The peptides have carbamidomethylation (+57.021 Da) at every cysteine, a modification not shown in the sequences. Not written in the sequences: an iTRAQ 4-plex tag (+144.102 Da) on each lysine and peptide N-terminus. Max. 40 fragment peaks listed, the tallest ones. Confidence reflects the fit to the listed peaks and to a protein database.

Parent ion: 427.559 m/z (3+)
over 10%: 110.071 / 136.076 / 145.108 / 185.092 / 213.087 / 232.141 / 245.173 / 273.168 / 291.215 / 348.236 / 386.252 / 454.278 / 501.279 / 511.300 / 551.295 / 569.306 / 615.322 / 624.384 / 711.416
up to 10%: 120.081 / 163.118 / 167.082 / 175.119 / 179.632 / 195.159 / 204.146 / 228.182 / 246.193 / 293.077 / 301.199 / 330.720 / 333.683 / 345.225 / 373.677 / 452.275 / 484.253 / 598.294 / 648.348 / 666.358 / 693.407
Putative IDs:
  QIDNPDYK, probability 90%
PTMs: only the fixed ones
Chemical formula: C51[13C]6H89N13[15N]2O18
Measured neutral mass: 1279.655 Da
Identified fragments: y2 (454.28); y1 (291.22); b1 (273.17); b3 (501.28); b4 (615.32); intact tag (145.11); y3 (569.31); immonium Y (136.08); y3-H2O (551.30); internal-PD (213.09); b2 (386.25); a1 (245.17); internal-PD-CO (185.09); b4-NH3 (598.29); y4-H2O (648.35); y4 2+ (333.68); y4 (666.36); b3-NH3 (484.25)

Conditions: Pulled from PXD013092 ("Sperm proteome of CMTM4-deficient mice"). Organism(s): Mus musculus. Sample conditions: material: sperm; itraq mix: Cmtm4 knockout and wild type. Proteins were proteolysed with trypsin. Spectra were acquired on Q Exactive.